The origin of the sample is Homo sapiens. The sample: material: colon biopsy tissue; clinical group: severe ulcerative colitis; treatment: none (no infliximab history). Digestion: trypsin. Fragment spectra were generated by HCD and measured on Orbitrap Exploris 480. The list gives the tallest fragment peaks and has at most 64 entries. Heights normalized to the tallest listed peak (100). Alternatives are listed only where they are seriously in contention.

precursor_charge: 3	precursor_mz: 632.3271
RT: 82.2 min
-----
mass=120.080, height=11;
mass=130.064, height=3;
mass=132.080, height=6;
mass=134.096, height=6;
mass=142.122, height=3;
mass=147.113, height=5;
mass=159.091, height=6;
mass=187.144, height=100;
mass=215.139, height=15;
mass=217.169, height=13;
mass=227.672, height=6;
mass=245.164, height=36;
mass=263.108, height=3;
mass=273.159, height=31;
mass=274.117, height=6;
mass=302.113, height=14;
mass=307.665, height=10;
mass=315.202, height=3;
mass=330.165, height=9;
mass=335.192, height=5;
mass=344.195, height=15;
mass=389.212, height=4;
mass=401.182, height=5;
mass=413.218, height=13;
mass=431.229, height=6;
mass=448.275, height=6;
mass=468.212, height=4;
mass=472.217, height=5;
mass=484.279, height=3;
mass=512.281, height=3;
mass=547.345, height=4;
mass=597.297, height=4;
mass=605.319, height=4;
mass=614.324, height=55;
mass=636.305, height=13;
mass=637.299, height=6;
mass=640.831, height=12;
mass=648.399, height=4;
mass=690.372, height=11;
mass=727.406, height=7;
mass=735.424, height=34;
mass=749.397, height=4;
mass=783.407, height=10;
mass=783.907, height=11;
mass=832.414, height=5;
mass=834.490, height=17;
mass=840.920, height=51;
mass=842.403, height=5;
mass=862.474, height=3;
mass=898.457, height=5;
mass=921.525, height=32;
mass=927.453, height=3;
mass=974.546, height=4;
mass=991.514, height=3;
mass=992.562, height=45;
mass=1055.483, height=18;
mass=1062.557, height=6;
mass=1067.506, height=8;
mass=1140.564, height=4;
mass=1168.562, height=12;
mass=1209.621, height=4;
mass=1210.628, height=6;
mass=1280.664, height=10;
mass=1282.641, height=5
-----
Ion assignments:
| m/z | ion |
|---|---|
| 147.11 | y1 |
| 389.21 | y3 |
| 614.32 | y5 |
| 307.67 | y5 2+ |
| 727.41 | y6 |
| 991.51 | y8 |
| 1062.56 | y9 |
| 1209.62 | y10 |
| 605.32 | y10 2+ |
| 1280.66 | y11 |
| 640.83 | y11 2+ |
| 690.37 | y12 2+ |
| 783.41 | y13 2+ |
| 840.92 | y14 2+ |
| 215.14 | b2 |
| 330.17 | b3 |
| 1055.48 | b9 |
| 1168.56 | b10 |
| 832.41 | y14-NH3 2+ |
| 597.30 | b5-H2O |
| 187.14 | a2 |
| 1140.56 | a10 |
| 274.12 | internal-DW-CO |
| 302.11 | internal-DW |
| 401.18 | internal-DWV |
| 472.22 | internal-DWVA |
| 120.08 | immonium F |
| 159.09 | immonium W |
| 783.91 | y13 2+ 13C |
| 1210.63 | y10 13C |
Rank 1: TIDWVAFAEIIPQNQK and a sodium ion in place of a proton (+21.982 Da), position not fixed by the fragments [strong, 90%]
Protein match: ATP synthase peripheral stalk subunit d, mitochondrial (ATP5PD, O75947)
Neutral mass: 1893.959 Da